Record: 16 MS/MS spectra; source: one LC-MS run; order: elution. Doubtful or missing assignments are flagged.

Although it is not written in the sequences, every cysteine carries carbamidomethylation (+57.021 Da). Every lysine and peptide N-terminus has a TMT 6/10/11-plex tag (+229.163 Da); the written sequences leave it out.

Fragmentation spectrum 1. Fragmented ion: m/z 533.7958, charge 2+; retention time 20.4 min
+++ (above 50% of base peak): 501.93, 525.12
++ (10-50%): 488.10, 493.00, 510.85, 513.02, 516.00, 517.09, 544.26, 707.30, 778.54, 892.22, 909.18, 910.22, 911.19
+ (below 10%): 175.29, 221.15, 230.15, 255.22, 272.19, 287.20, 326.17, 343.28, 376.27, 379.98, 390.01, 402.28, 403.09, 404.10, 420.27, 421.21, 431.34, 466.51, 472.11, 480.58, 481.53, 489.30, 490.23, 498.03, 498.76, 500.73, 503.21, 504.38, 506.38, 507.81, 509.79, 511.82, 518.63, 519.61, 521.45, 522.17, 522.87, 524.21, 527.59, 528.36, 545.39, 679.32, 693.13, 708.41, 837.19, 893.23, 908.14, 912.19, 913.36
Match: GSGLYANR
How sure: 0.99
Modified residues: only the fixed ones
Error: +0.0 ppm
Taxon: Homo sapiens
Neutral mass: 1065.577 Da
Residues the ladder does not order: S2-G3
Fragment assignments: b1 (287.20); a3 (403.09); b3 (431.34); precursor-H2O^2 (525.12); b4 (544.26); b4 iso1 (545.39); b5 (707.30); b5 iso1 (708.41); b6 (778.54); b7 (892.22); b7 iso1 (893.23)

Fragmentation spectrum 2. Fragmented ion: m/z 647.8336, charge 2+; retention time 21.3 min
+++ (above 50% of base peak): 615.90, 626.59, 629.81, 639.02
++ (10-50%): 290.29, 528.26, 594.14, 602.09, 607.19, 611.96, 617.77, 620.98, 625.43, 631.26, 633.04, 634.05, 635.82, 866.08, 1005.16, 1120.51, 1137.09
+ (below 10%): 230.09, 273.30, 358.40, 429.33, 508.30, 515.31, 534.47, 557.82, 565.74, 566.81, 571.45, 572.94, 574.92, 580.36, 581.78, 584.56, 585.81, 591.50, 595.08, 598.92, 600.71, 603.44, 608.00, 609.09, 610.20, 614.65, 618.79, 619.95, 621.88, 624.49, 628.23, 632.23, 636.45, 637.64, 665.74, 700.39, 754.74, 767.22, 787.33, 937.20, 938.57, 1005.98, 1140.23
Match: GGALQM[Oxidation]TTDR
How sure: 0.75
Neutral mass: 1293.653 Da
Fragment assignments: y2 (290.29); b4 (528.26); y6 (767.22); b9 (1120.51)

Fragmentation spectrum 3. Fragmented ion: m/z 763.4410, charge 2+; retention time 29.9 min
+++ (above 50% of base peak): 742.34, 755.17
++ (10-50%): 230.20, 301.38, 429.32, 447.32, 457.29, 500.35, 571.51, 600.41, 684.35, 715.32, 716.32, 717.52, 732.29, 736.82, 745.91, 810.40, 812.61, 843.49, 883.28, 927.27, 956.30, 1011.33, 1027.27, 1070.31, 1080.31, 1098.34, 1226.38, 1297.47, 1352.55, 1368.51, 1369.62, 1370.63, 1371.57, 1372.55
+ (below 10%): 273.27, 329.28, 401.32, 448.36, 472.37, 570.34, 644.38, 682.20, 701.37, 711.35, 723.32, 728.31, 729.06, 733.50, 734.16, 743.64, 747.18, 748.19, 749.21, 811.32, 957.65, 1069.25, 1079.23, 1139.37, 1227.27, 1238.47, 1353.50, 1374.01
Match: VQPQQPGDAK
How sure: 0.90
Modified residues: only the fixed ones
Error: +0.6 ppm
Taxon: Homo sapiens
Neutral mass: 1524.867 Da
Residues the ladder does not order: P3-Q4, P6-D8, A9-K10
Fragment assignments: a1 (301.38); b1 (329.28); a2 or y2-H2O (429.32); y2 (447.32); b2 (457.29); b4 (682.20); b5 (810.40); b5 iso1 (811.32)

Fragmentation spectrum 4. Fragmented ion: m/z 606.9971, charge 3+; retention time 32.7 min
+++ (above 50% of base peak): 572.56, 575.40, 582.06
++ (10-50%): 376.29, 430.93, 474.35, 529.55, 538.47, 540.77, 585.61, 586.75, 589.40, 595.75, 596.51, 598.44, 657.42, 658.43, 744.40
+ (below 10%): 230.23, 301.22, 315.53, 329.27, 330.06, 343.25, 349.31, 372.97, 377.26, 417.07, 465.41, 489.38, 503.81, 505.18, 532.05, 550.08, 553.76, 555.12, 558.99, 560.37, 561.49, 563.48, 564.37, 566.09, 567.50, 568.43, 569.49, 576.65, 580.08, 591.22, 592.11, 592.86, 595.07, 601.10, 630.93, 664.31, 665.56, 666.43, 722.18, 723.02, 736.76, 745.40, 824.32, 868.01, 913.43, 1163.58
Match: SDHGAYSQSPAIK
How sure: 0.99
Modified residues: only the fixed ones
Error: +0.9 ppm
Taxon: Homo sapiens
Neutral mass: 1817.969 Da
Residues the ladder does not order: S1-A5
Fragment assignments: y4^2 (329.27); b5^2 (349.31); y1 (376.29); y1 iso1 (377.26); b6^2 (430.93); b7^2 (474.35); y2 (489.38); b8^2 (538.47); y3 (560.37); b9^2 (582.06); precursor-H2O^3 (601.10); y4 (657.42); y4 iso1 (658.43); y5 (744.40); y5 iso1 (745.40)

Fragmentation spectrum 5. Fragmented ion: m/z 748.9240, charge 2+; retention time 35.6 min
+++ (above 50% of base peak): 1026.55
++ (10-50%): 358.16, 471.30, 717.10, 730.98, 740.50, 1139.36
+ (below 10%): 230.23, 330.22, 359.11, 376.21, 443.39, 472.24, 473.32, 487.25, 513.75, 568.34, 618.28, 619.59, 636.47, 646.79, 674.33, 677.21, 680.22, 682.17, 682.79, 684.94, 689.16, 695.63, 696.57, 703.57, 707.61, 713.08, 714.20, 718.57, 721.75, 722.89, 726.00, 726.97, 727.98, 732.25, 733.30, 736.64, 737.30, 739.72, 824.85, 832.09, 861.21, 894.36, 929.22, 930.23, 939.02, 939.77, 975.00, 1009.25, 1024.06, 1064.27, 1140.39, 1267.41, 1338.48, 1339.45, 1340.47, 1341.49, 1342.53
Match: QLPPSAATVNNR
How sure: 0.98
Modified residues: only the fixed ones
Error: +1.6 ppm
Taxon: Homo sapiens
Neutral mass: 1495.833 Da
Residues the ladder does not order: P4-A6, T8-R12
Fragment assignments: a1 (330.22); b1 (358.16); b1 iso1 (359.11); a2 (443.39); b2 (471.30); b2 iso1 (472.24); y10^2 (513.75); b3 (568.34); y6 (674.33); precursor-H2O^2 (739.72); b7 (894.36); y10 (1026.55); y11 (1139.36); y11 iso1 (1140.39)

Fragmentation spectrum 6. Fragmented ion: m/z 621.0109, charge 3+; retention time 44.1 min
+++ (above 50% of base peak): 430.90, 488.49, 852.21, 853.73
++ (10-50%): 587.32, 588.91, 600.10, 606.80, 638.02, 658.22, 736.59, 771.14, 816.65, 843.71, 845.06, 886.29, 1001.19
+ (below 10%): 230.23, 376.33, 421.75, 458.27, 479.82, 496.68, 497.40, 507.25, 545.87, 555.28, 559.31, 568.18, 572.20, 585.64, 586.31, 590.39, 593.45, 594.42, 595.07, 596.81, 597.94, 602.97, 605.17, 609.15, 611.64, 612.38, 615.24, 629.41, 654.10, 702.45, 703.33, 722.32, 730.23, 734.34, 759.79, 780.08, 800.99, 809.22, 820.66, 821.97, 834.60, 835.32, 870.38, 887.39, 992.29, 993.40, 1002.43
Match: NNEALDDLKSQR
How sure: 0.99
Modified residues: only the fixed ones
Error: +0.1 ppm
Taxon: Homo sapiens
Neutral mass: 1860.011 Da
Residues the ladder does not order: L8-K9, S10-Q11
Fragment assignments: y5^2 (430.90); b2 (458.27); y6^2 (488.49); y7^2 (545.87); b3 (587.32); precursor-H2O^3 (615.24); y9^2 (638.02); b4 (658.22); y10^2 (702.45); b9^2 (736.59); y11^2 (759.79); b11^2 (843.71); b6 (886.29); b6 iso1 (887.39); b7 (1001.19)

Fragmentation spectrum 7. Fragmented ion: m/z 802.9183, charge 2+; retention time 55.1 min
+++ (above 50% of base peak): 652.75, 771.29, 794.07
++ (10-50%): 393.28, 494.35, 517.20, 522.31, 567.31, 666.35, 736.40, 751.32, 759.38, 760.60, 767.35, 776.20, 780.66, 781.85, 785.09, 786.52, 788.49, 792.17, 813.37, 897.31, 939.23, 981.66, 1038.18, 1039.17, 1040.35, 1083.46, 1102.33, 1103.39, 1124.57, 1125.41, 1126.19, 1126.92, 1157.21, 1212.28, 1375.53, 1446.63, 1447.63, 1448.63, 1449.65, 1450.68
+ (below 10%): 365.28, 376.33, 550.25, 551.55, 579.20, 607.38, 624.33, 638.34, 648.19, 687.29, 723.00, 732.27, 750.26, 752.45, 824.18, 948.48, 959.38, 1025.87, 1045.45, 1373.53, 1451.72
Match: YEGSFPAGPPPTR
How sure: 0.99
Modified residues: only the fixed ones
Error: +1.4 ppm
Taxon: Homo sapiens
Neutral mass: 1603.822 Da
Residues the ladder does not order: P6-A7, P9-R13
Fragment assignments: a1 (365.28); b1 (393.28); a2 (494.35); b2 (522.31); y5-NH3 (550.25); y5 (567.31); b3 (579.20); y6 (624.33); a4 (638.34); b4-H2O (648.19); b4 (666.35); y8 (792.17); precursor-H2O^2 (794.07); b5 (813.37); y9 (939.23); y11 (1083.46)

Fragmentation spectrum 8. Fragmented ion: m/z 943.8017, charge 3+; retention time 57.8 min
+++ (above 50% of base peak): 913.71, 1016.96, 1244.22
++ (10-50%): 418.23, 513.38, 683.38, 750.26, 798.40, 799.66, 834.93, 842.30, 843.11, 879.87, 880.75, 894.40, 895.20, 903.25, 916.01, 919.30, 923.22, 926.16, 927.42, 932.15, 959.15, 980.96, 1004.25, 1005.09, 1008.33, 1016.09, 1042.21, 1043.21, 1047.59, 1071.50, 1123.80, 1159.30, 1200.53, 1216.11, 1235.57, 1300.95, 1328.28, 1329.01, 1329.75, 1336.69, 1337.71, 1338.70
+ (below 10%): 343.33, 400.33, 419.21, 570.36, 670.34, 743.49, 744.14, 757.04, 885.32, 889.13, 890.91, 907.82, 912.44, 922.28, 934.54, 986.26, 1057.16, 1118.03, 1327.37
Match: LGLGLDDESNNQQAAATQSPGDSRR
How sure: 0.90
Modified residues: only the fixed ones
Error: -0.7 ppm
Taxon: Homo sapiens
Neutral mass: 2828.383 Da
Residues the ladder does not order: G2-L3, S9-Q12, Q13-A14, A15-D22, S23-R24
Fragment assignments: b1 (343.33); y3 (418.23); y3 iso1 (419.21); b3 (513.38); b4 (570.36); b5 (683.38); b12^2 (743.49); b6 (798.40); b14^2 (843.11); y17^2 (894.40); b16^2 or b7 (913.71); y18^2 (959.15); y19^2 (1016.96); y22^2 (1159.30); y24^2 (1244.22); b24^2 (1328.28)

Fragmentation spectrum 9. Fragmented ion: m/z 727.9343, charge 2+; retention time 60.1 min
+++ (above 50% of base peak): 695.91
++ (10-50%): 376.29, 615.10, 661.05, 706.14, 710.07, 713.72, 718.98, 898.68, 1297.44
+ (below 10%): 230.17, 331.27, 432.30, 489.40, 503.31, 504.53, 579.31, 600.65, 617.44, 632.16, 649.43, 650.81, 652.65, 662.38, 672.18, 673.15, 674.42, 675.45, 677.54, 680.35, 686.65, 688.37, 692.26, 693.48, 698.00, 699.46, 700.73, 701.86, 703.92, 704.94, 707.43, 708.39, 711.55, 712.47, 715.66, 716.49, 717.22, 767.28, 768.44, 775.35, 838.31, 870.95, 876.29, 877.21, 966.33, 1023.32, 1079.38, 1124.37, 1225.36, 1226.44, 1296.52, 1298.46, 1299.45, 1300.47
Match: TTFTSAQLK
How sure: 0.99
Modified residues: only the fixed ones
Error: -0.4 ppm
Neutral mass: 1453.854 Da
Residues the ladder does not order: none
Fragment assignments: b1 (331.27); y1 (376.29); b2 (432.30); y2 (489.40); b3 (579.31); y3 (617.44); b4-H2O (662.38); b4 (680.35); y4 (688.37); precursor-H2O^2 (718.98); b5 (767.28); y5 (775.35); b6 (838.31); y6 (876.29); y6 iso1 (877.21); b7 (966.33); y7 (1023.32); b8 (1079.38); y8 (1124.37)

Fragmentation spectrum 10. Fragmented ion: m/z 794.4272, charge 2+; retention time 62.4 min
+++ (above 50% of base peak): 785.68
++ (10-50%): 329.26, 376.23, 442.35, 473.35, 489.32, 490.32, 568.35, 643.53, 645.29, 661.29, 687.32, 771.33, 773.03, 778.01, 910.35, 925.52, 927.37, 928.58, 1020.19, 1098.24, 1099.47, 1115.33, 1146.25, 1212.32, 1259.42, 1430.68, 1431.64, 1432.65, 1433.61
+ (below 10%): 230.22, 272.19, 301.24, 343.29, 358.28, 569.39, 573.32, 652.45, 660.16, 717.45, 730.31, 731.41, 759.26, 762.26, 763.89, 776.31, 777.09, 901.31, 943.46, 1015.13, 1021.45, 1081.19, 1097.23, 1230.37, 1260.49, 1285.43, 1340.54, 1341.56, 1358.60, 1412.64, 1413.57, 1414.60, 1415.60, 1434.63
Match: VLMNLQNNEAGR
How sure: 0.99
Modified residues: only the fixed ones
Error: -0.2 ppm
Taxon: Homo sapiens
Neutral mass: 1586.840 Da
Residues the ladder does not order: L5-Q6, N7-E9, A10-G11
Fragment assignments: a1 (301.24); b1 (329.26); b2 or y8-H2O^2 (442.35); b3 (573.32); y6 (660.16); b4 (687.32); precursor-H2O^2 (785.68); y8 (901.31); b6-H2O (910.35); y9 (1015.13); y10 (1146.25); y11 (1259.42); y11 iso1 (1260.49); b9 (1285.43); b11 (1413.57); b11 iso1 (1414.60)

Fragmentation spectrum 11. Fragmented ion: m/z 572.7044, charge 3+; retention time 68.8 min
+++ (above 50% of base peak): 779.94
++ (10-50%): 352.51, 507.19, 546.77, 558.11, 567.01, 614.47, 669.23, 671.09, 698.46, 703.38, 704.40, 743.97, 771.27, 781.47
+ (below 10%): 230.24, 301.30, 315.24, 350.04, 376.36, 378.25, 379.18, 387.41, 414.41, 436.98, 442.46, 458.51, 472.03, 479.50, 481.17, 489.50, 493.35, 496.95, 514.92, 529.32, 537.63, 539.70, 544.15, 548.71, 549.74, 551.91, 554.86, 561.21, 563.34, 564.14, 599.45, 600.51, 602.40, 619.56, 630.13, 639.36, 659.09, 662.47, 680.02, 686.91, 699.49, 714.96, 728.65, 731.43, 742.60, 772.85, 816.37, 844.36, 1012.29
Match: NNGKIELIK
How sure: 0.99
Modified residues: only the fixed ones
Error: -0.0 ppm
Taxon: Homo sapiens
Neutral mass: 1715.091 Da
Residues the ladder does not order: G3-I5
Fragment assignments: y1 (376.36); b5^2 (493.35); b6^2 (558.11); precursor-H2O^3 (567.01); y3 (602.40); b7^2 (614.47); y7^2 (630.13); b8^2 (671.09); y8^2 (686.91); y4 (731.43)

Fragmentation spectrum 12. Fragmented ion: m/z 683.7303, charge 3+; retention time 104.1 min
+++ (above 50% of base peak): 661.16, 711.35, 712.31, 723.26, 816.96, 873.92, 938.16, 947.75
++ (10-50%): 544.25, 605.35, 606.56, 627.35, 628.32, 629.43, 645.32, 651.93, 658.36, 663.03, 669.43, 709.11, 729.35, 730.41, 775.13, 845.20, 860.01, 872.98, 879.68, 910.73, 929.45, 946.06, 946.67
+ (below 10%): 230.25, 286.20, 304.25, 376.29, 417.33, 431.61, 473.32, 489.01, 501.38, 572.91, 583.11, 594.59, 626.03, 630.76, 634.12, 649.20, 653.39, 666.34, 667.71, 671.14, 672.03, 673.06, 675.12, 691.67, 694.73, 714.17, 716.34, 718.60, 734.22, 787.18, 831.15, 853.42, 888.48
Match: TGLIDKTQEPFSVR
How sure: 0.99
Modified residues: only the fixed ones
Error: +0.9 ppm
Taxon: Homo sapiens
Neutral mass: 2048.169 Da
Residues the ladder does not order: G2-L3, P10-F11
Fragment assignments: b3 (501.38); b6^2 (544.25); b7^2 (594.59); y5 (605.35); y9-H2O^2 (651.93); b8^2 (658.36); y9^2 (661.16); b5-H2O (711.35); y6-H2O (716.34); y10^2 (718.60); b9^2 (723.26); b5 (729.35); b5 iso1 (730.41); y11^2 (775.13); b11^2 (845.20); y13^2 (860.01); b12-H2O^2 (879.68); b12^2 (888.48); b13-H2O^2 or b13-NH3^2 (929.45); b13^2 (938.16)

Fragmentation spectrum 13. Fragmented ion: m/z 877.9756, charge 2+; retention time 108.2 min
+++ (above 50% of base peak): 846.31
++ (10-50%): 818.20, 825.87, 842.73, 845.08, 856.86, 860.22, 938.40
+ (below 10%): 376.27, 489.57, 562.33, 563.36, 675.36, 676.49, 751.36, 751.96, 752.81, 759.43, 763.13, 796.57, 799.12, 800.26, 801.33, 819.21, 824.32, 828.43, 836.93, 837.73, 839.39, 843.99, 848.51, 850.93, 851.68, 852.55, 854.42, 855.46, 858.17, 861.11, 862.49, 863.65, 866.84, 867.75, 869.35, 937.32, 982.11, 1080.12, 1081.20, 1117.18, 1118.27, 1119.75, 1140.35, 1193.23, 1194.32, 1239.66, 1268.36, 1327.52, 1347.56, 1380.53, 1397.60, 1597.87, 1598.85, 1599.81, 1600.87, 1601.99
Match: EEGASDYVLWK
How sure: 0.90
Modified residues: only the fixed ones
Error: +4.2 ppm
Taxon: Homo sapiens
Neutral mass: 1753.937 Da
Residues the ladder does not order: E1-D6, Y7-V8
Fragment assignments: y1 (376.27); y2 (562.33); y3 (675.36); b6-H2O (800.26); b6 (818.20); y5 (937.32)

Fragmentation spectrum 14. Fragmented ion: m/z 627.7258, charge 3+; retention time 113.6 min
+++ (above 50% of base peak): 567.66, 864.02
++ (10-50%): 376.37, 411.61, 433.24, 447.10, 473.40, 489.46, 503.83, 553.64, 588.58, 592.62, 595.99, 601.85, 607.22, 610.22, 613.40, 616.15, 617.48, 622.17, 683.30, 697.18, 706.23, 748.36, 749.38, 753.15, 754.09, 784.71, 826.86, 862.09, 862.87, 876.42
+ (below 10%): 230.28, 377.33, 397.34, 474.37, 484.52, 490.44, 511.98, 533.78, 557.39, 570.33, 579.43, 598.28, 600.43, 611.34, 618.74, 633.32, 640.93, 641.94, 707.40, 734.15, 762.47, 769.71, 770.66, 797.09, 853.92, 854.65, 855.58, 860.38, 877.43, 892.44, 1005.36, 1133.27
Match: KFSAIQMQLK
How sure: 0.99
Modified residues: only the fixed ones
Error: +1.6 ppm
Neutral mass: 1880.156 Da
Residues the ladder does not order: K1-S3
Fragment assignments: y1 (376.37); y1 iso1 (377.33); b3^2 (411.61); b4^2 (447.10); y2 (489.46); y2 iso1 (490.44); b6^2 (567.66); y3-NH3 (600.43); y3 (617.48); precursor-H2O^3 (622.17); b8^2 (697.18); y4 (748.36); y4 iso1 (749.38); y5 (876.42); y5 iso1 (877.43); b4 (892.44)

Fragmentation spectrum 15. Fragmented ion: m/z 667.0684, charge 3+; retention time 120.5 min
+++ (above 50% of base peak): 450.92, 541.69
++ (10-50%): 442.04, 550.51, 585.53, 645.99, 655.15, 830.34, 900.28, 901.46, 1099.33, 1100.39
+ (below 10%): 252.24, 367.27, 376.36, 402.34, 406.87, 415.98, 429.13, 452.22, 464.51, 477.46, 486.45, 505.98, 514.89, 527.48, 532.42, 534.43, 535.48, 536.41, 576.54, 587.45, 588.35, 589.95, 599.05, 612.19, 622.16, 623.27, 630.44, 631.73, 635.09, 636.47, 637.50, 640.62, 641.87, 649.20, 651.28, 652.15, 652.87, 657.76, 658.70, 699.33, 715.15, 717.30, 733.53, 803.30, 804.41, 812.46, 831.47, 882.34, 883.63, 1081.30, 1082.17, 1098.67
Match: VSTISLPTAPPATGTK
How sure: 0.99
Modified residues: only the fixed ones
Error: +3.3 ppm
Taxon: Homo sapiens
Neutral mass: 1998.183 Da
Residues the ladder does not order: V1-S2, T3-I4, P7-T8, P11-A12, G14-K16
Fragment assignments: b2 (415.98); y7^2 (450.92); y8^2 (486.45); b8-H2O^2 (505.98); b8^2 (514.89); y3 (534.43); y3 iso1 (535.48); b9-H2O^2 (541.69); b9^2 (550.51); y10-H2O^2 or y10-NH3^2 (576.54); y10^2 (585.53); b4 (630.44); y4 (635.09); b5 (717.30); y6 (803.30); y6 iso1 (804.41); b6 (830.34); b6 iso1 (831.47); y7-H2O (882.34); y7 (900.28); y7 iso1 (901.46); b9 (1099.33); b9 iso1 (1100.39)

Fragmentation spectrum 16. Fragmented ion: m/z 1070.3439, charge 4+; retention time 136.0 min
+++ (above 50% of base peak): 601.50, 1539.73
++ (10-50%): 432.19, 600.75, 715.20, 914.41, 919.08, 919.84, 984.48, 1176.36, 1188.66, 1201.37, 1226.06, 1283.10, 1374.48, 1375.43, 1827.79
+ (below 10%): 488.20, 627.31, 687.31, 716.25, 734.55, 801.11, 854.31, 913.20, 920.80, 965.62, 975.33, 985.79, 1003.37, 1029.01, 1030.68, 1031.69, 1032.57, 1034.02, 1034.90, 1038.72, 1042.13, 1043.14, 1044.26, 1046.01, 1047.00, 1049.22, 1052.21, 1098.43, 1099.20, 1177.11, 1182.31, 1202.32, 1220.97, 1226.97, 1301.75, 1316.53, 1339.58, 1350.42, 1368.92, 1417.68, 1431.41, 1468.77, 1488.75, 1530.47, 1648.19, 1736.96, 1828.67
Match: SDSPVPTAPTSGGPKPSTASAVPELATDPELEKK
How sure: 0.99
Modified residues: only the fixed ones
Error: +0.3 ppm
Taxon: Homo sapiens
Neutral mass: 4277.346 Da
Residues the ladder does not order: S1-D2, S3-V5, P6-T7, P9-T10, S11-K15, P16-A19, S20-A21, P23-L25, P29-E30, L31-K34
Fragment assignments: b2 (432.19); y4^2 (488.20); y6^2 (601.50); b5 (715.20); b5 iso1 (716.25); b7 (913.20); y12^2 (914.41); y4 (975.33); b8 (984.48); y15^2 (1043.14); b21^2 (1176.36); b10 (1182.31); y29^3 (1188.66); y6 (1201.37); y6 iso1 (1202.32); y19^2 (1220.97); b22^2 (1226.06); y32^3 (1283.10); y7 (1316.53); y8 (1417.68); b26^2 (1431.41); y9 (1488.75); b28^2 or y24-H2O^2 (1539.73); y12 (1827.79); y12 iso1 (1828.67)

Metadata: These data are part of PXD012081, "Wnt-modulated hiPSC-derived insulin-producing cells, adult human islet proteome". organism=Homo sapiens. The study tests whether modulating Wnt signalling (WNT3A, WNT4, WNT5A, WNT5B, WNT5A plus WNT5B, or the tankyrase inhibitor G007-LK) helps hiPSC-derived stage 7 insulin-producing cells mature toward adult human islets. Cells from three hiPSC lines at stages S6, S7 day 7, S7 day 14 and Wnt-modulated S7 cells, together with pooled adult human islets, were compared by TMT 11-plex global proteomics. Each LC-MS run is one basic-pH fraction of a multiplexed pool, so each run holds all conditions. Sample conditions: run type: fraction series; material: hiPSC-derived pancreatic endocrine cells and adult pancreatic islets (mixed in TMT pool); extract: basic pH reversed-phase peptide fraction. Digestion enzyme: trypsin. Fragment spectra were generated by CID and measured on Orbitrap Fusion. Fragment m/z values are accurate only to about 0.5.